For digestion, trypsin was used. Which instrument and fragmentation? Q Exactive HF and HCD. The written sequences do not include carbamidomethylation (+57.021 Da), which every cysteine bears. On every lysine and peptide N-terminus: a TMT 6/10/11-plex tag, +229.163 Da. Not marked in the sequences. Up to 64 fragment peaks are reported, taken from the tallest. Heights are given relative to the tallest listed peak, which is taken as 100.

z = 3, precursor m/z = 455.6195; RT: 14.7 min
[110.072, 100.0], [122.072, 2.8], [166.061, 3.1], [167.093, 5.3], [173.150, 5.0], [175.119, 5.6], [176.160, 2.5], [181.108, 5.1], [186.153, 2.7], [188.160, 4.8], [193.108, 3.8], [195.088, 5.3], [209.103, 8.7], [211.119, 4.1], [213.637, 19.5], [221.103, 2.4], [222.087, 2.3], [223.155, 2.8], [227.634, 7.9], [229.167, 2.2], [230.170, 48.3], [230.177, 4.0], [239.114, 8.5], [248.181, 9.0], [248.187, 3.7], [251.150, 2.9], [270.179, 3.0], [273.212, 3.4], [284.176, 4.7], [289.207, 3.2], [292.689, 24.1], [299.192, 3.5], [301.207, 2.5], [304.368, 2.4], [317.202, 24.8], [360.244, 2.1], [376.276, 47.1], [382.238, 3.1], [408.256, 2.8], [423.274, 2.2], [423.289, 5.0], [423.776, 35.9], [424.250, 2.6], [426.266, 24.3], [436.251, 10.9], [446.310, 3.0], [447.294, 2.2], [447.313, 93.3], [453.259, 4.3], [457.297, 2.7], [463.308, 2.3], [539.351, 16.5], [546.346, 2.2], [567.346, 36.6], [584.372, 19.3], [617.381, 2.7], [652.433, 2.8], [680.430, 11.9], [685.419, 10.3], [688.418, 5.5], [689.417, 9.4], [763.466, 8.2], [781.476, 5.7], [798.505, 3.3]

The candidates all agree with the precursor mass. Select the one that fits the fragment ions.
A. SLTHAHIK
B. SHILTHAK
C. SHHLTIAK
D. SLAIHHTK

Best fit: B
Ion types: b and y; matched: 2 for A, 12 for B, 4 for C and 2 for D.

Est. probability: 99%
Fragment assignments:
110.072 → imm. H
447.313 → y(2)
230.170 → whole tag
376.276 → y(1)
567.346 → b(3)
317.202 → b(1)
426.266 → a(2)
292.689 → y(3)^2
584.372 → y(3)
539.351 → a(3)
680.430 → b(4)
436.251 → b(2)-H2O
685.419 → y(4)
209.103 → internal-HA
239.114 → internal-TH
763.466 → b(5)-H2O
227.634 → b(2)^2
781.476 → b(5)
181.108 → internal-HA-CO
284.176 → b(3)^2
211.119 → internal-TH-CO
798.505 → y(5)
289.207 → a(1)
382.238 → b(5)-H2O^2
251.150 → internal-HI
223.155 → internal-HI-CO
652.433 → a(4)
221.103 → internal-TH-H2O
447.294 → y(6)-H2O^2